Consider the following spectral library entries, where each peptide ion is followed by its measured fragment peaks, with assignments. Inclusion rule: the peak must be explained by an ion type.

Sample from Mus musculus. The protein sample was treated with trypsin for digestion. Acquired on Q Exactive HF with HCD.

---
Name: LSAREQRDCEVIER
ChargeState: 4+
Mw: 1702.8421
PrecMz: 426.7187
peaks:
  530.9270: 100  # y13^3+
  594.7766: 28  # b10^2+
  501.9176: 18  # y12^3+
  175.1193: 13  # y1
  417.2461: 13  # y3
  304.1618: 11  # y2
  574.2780: 6  # y9^2+
  173.1279: 5  # a2
  516.3151: 3  # y4
  102.0554: 3  # imm E
  708.3422: 3  # y11-NH3^2+
Estimated confidence: confident

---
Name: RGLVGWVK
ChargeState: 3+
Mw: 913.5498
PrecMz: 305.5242
peaks:
  327.2140: 100  # b3
  299.2190: 74  # a3
  244.1081: 40  # int(GW)
  489.2822: 40  # y4
  147.1128: 35  # y1
  129.1026: 28  # y1-H2O
  246.1812: 28  # y2
  214.1297: 26  # b2
  130.0865: 21  # y1-NH3
  216.1129: 13  # int(GW-CO)
  398.2872: 9  # a4
  159.0908: 8  # imm W
  343.1777: 6  # int(VGW)
  432.2606: 3  # y3
  208.1210: 3  # y3-NH3^2+
  483.3092: 3  # b5
  228.1715: 3  # y2-H2O
  197.1037: 3  # b2-NH3
  426.2847: 2  # b4
  129.1126: 2  # a1
  112.0876: 2  # imm R-NH3
  186.1362: 2  # a2
  588.3539: 2  # y5
Estimated confidence: confident

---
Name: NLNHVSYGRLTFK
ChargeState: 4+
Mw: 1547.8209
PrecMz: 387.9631
peaks:
  486.2697: 100  # y8^2+
  129.1025: 83  # y1-H2O
  120.0810: 78  # imm F
  442.7530: 71  # y7^2+
  361.2213: 70  # y6^2+
  136.0758: 68  # imm Y
  130.0865: 67  # y1-NH3
  110.0716: 63  # imm H
  147.1128: 61  # y1
  441.2397: 54  # y11^3+
  535.8040: 44  # y9^2+
  403.2263: 38  # y10^3+
  200.1392: 35  # a2
  252.1090: 34  # int(NH)
  721.4364: 23  # y6
  211.1069: 21  # b2-NH3
  971.5284: 18  # y8
  308.1242: 16  # int(SYG)
  477.2630: 15  # y8-H2O^2+
  294.1808: 14  # y2
  209.1386: 14  # int(HV-CO)
  604.3363: 13  # y10^2+
  884.4970: 10  # y7
  237.1352: 10  # int(HV)
Estimated confidence: confident